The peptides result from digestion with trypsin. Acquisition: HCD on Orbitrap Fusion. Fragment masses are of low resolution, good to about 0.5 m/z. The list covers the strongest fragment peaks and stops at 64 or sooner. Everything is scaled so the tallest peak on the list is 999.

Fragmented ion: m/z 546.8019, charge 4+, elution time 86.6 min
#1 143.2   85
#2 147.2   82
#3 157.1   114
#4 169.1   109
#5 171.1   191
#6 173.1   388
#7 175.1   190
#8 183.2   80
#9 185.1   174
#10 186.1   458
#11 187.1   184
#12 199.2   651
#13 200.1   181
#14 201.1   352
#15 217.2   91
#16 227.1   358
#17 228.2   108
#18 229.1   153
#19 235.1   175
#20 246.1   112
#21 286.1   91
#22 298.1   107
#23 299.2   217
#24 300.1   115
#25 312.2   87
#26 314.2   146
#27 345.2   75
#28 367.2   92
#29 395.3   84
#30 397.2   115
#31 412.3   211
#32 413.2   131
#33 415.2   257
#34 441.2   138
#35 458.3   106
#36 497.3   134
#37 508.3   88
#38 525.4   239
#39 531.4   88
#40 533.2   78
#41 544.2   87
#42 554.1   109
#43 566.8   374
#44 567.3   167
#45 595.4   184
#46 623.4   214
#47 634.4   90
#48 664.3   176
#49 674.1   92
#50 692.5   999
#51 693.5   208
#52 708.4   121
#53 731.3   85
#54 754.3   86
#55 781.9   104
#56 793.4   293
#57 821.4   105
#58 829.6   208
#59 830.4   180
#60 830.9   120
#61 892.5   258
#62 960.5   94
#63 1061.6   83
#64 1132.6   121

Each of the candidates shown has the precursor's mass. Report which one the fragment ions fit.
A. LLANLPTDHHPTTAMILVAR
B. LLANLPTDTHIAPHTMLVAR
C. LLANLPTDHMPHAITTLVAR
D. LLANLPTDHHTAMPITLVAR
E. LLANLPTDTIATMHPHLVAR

Final answer: E, LLANLPTDTIATMHPHLVAR.

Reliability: high
Fragment ions: 157.1 is y1-H2O, 173.1 is y3^2+, 175.1 is y1, 199.2 is a2, 227.1 is b2, 229.1 is y2-NH3, 246.1 is y2, 345.2 is y3, 395.3 is b4-NH3, 412.3 is b4, 458.3 is y4, 525.4 is b5, 531.4 is y9^2+, 566.8 is y10^2+, 595.4 is y5, 623.4 is y11^2+, 674.1 is y12^2+, 692.5 is y6, 693.5 is y6 M+1, 731.3 is y13^2+, 781.9 is y14^2+, 821.4 is y15-H2O^2+ or b8-NH3, 829.6 is y7, 960.5 is y8, 1061.6 is y9, 1132.6 is y10